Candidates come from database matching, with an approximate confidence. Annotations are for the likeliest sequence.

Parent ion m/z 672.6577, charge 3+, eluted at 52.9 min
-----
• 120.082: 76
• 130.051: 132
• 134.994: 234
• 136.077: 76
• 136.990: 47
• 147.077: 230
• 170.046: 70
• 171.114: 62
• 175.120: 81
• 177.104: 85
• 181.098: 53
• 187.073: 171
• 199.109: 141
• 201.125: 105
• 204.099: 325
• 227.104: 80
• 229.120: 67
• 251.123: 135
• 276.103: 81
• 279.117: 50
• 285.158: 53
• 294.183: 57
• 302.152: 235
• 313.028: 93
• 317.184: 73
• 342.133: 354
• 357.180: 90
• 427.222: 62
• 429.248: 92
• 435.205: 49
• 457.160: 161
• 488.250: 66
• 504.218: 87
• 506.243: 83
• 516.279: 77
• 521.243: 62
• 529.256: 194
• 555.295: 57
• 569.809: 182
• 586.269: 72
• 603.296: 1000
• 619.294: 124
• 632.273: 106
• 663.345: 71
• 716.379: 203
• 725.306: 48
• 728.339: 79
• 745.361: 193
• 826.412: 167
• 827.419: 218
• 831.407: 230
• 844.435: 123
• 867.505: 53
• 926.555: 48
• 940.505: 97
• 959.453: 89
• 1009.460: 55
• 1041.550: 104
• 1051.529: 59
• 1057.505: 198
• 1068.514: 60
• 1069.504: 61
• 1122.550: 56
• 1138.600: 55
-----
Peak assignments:
  175.120 y1
  435.205 y3
  506.243 y4
  603.296 y5
  302.152 y5++
  716.379 y6
  831.407 y7
  1057.505 y9
  529.256 y9++
  229.120 b2
  357.180 b3
  504.218 b4
  632.273 b5
  745.361 b6
  844.435 b7
  959.453 b8
  586.269 y5-NH3
  728.339 b6-NH3
  826.412 b7-H2O
  201.125 a2
  199.109 internal PE-CO
  227.104 internal PE
  276.103 internal QM[Oxidation]
  342.133 internal DPE
  457.160 internal DPED
Ranking:
1) DLQM[Oxidation]QLVDPEDIPAMER - confident, 99%
Modifications: oxidation on M4
Calculated monoisotopic mass: 2014.9340 Da
Error: +8.6 ppm
Bond coverage: 13 of 16
Source protein: Myomegalin (PDE4DIP, Q5VU43)
Position in protein: 813-829
Species: Homo sapiens
Neutral mass: 2014.951 Da

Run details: The sample comes from Homo sapiens. Digestion enzyme: trypsin. Fragmentation was done with HCD.